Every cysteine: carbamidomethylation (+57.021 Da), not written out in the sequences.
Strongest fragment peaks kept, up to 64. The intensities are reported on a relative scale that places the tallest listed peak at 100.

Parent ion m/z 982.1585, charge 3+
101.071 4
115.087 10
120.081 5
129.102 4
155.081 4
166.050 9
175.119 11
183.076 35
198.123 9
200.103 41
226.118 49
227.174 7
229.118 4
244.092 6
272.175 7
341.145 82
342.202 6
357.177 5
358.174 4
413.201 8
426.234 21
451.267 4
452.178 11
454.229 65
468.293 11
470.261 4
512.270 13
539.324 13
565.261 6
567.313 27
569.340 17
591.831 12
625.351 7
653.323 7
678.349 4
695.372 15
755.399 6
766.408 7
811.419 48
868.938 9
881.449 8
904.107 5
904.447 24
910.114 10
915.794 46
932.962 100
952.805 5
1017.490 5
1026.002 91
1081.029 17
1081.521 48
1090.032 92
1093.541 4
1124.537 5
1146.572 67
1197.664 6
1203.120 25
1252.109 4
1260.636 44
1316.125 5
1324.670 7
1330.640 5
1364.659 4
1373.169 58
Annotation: 932.96 is y17++ | 1090.03 is y19++ | 1026.00 is y18++ | 341.15 is int PQD | 1146.57 is y20++ | 454.23 is int PQDL | 226.12 is int QP | 1081.52 is y19-NH3++ | 811.42 is y14++ | 915.79 is y24+++ | 1260.64 is y22++ | 200.10 is b2 | 183.08 is b2-NH3 | 567.31 is int PQDLI | 1203.12 is y21++ | 904.45 is y16++ | 569.34 is y5 | 1081.03 is y19-H2O++ | 695.37 is int PQDLIQ | 591.83 is y11++ | 175.12 is y1 | 468.29 is y4 | 868.94 is y15++ | 198.12 is int QP-CO | 227.17 is int LI | 653.32 is b6 | 766.41 is b7 | 755.40 is y7 | 244.09 is int QD | 342.20 is int DLI | 120.08 is Imm-F | 1017.49 is y18-NH3++ | 357.18 is int QDL | 451.27 is y4-NH3 | 1364.66 is y24-NH3++ | 1252.11 is y22-NH3++ | 470.26 is int QDLI | 229.12 is int DL | 101.07 is Imm-Q
Top candidate: AQPQDLIQWGADYFEALSRGETPPVR
Match confidence: firm, 99%
Close rivals: none
Mods: none
Elemental formula: C132H198N36O41
Error: +0.7 ppm
From protein: Ropporin-1B (ROPN1B, Q9BZX4)
Organism: Homo sapiens
Neutral mass: 2943.454 Da
Stretches of unproven order: A1-Q2, P3-Q4, Y13-E15, A16-R19, G20-E21, P23-V25

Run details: Organism(s): Homo sapiens. Experimental condition: material: ejaculated spermatozoa. The proteins underwent trypsin digestion. Precursors were fragmented using HCD.